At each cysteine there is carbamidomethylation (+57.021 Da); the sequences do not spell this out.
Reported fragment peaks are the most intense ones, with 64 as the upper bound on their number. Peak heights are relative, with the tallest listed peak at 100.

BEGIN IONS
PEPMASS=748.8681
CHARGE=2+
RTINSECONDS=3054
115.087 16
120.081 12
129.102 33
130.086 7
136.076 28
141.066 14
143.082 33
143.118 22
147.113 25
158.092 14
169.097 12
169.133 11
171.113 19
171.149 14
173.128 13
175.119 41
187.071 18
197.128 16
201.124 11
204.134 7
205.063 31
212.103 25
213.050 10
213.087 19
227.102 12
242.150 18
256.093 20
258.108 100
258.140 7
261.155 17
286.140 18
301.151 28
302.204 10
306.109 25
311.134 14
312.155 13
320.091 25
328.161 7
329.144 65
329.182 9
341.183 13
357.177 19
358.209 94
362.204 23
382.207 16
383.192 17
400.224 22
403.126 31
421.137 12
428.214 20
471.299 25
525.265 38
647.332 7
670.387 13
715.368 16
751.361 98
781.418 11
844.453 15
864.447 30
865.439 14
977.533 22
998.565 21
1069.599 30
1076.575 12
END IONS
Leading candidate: M(+15.99)GDTVLLPEYGGTK
ID confidence: near certain, 99%
Mods: oxidation on M1
Chemical formula: C65H105N15O23S
Mass error: -0.8 ppm
Matched intensity: 30%
From protein: Uncharacterized protein (PTTT1_LOCUS29696, A0A8J9S7N3)
Location: 62-75
Taxon: Phaeodactylum tricornutum
Order not shown by the fragments: M1-G2, P8-E9, G11-T13
Fragment assignments: y1-H2O+ (129.102) | y1-NH3+ (130.086) | immonium Y (136.076) | b2-CH4SO+ (141.066) | y1+ (147.113) | b2+ (205.063) | b3-CH4SO+ (256.093) | b3+ (320.091) | y4+ (362.204) | b4-H2O+ (403.126) | b4+ (421.137) | y5+ (525.265) | y7+ (751.361) | y8+ (864.447) | y9+ (977.533)

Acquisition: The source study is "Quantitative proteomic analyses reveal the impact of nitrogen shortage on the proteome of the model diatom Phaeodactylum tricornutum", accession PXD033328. The sample analysed here came from Phaeodactylum tricornutum. Conditions of this sample: strain: Pt1 CCMP2561; material: cells; time: 7 days. The protease used was trypsin. The instrument was Q Exactive HF, and the fragmentation method was HCD.